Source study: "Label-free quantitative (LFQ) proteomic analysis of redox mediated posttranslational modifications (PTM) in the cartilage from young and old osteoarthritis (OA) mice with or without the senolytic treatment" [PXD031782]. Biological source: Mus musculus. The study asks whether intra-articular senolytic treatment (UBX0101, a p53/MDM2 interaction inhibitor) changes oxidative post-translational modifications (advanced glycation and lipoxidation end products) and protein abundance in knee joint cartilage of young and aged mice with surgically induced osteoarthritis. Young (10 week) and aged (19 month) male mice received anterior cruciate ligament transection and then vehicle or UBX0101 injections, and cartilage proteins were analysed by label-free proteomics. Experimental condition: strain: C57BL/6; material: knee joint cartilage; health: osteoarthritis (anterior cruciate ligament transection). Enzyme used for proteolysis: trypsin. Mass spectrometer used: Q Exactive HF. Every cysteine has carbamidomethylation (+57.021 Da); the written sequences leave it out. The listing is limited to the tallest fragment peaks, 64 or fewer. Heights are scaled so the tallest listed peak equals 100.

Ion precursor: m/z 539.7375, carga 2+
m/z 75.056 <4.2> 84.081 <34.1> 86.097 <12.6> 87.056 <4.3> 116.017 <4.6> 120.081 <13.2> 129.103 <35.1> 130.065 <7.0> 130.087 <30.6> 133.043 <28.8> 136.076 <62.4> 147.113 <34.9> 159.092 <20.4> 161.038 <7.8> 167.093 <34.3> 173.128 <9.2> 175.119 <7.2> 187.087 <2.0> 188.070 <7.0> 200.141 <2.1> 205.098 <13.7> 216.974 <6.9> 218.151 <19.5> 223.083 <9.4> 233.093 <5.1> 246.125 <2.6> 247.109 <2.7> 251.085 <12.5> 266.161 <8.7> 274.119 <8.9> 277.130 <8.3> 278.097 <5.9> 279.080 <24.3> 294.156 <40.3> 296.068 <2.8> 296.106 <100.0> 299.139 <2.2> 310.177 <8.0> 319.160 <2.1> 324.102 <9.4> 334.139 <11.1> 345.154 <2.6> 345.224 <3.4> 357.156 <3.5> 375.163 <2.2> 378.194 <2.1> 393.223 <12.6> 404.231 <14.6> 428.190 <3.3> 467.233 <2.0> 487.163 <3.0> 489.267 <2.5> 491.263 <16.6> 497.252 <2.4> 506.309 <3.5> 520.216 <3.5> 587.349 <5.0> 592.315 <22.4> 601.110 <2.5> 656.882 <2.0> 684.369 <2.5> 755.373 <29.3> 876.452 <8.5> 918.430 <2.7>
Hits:
* CYYTSWAK (99%)
Modified residues: only the fixed ones
Formula: C50H67N11O14S
Mass error: +1.4 ppm
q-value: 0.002
Peptide ends: one end was not made by the enzyme
Residues the ladder does not order: none
Fragment ions:
m/z 75.056 <4.2>(unknown) 84.081 <34.1>(K-NH3 immonium) 86.097 <12.6>(unknown) 87.056 <4.3>(unknown) 116.017 <4.6>(unknown) 120.081 <13.2>(unknown) 129.103 <35.1>(y1-H2O) 130.065 <7.0>(unknown) 130.087 <30.6>(y1-NH3) 133.043 <28.8>(a1) 136.076 <62.4>(Y immonium) 147.113 <34.9>(y1) 159.092 <20.4>(W immonium) 161.038 <7.8>(unknown) 167.093 <34.3>(unknown) 173.128 <9.2>(unknown) 175.119 <7.2>(unknown) 187.087 <2.0>(unknown) 188.070 <7.0>(unknown) 200.141 <2.1>(y2-H2O) 205.098 <13.7>(unknown) 216.974 <6.9>(unknown) 218.151 <19.5>(y2) 223.083 <9.4>(unknown) 233.093 <5.1>(unknown) 246.125 <2.6>(internal-SW-CO) 247.109 <2.7>(unknown) 251.085 <12.5>(unknown) 266.161 <8.7>(unknown) 274.119 <8.9>(internal-SW) 277.130 <8.3>(unknown) 278.097 <5.9>(unknown) 279.080 <24.3>(unknown) 294.156 <40.3>(unknown) 296.068 <2.8>(unknown) 296.106 <100.0>(a2) 299.139 <2.2>(unknown) 310.177 <8.0>(unknown) 319.160 <2.1>(unknown) 324.102 <9.4>(b2) 334.139 <11.1>(unknown) 345.154 <2.6>(internal-SWA) 345.224 <3.4>(unknown) 357.156 <3.5>(unknown) 375.163 <2.2>(unknown) 378.194 <2.1>(y6++) 393.223 <12.6>(unknown) 404.231 <14.6>(y3) 428.190 <3.3>(unknown) 467.233 <2.0>(unknown) 487.163 <3.0>(b3) 489.267 <2.5>(unknown) 491.263 <16.6>(y4) 497.252 <2.4>(unknown) 506.309 <3.5>(unknown) 520.216 <3.5>(unknown) 587.349 <5.0>(unknown) 592.315 <22.4>(y5) 601.110 <2.5>(unknown) 656.882 <2.0>(unknown) 684.369 <2.5>(unknown) 755.373 <29.3>(y6) 876.452 <8.5>(unknown) 918.430 <2.7>(y7)